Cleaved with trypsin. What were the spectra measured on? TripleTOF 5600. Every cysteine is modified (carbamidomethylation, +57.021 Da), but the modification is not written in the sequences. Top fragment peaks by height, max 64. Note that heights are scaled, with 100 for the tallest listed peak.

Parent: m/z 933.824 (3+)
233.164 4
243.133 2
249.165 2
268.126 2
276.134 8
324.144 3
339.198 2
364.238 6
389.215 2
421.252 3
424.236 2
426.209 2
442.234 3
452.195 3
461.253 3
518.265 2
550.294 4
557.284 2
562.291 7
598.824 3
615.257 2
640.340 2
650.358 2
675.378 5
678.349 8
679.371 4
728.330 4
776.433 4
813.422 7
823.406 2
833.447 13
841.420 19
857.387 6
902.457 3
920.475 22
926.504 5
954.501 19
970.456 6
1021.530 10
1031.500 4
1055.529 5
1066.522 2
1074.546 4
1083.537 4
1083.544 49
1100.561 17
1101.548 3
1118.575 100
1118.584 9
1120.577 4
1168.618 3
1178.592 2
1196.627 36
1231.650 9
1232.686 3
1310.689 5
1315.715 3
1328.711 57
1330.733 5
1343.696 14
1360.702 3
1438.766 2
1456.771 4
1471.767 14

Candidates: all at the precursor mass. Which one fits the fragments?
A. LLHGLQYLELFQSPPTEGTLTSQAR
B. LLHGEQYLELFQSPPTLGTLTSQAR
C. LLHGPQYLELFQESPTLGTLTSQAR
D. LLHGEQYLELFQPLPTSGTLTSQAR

Answer: D
The matched b and y ions number 8 for A, 18 for B, 10 for C and 22 for D.

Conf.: near certain
Peaks accounted for:
  461.253 y4+
  562.291 y5+
  675.378 y6+
  776.433 y7+
  833.447 y8+
  920.475 y9+
  1021.530 y10+
  1118.584 y11+
  1231.650 y12+
  1328.711 y13+
  1456.771 y14+
  364.238 b3+
  421.252 b4+
  550.294 b5+
  678.349 b6+
  841.420 b7+
  954.501 b8+
  1083.544 b9+
  1196.627 b10+
  598.824 b10++
  1343.696 b11+
  1471.767 b12+
  902.457 y9-H2O+
  1100.561 y11-H2O+
  1101.548 y11-NH3+
  1310.689 y13-H2O+
  1438.766 y14-H2O+
  823.406 b7-H2O+
  1066.522 b9-NH3+
  650.358 a6+
  813.422 a7+
  926.504 a8+
  243.133 int(LE)
  276.134 int(FQ)
  389.215 int(LFQ)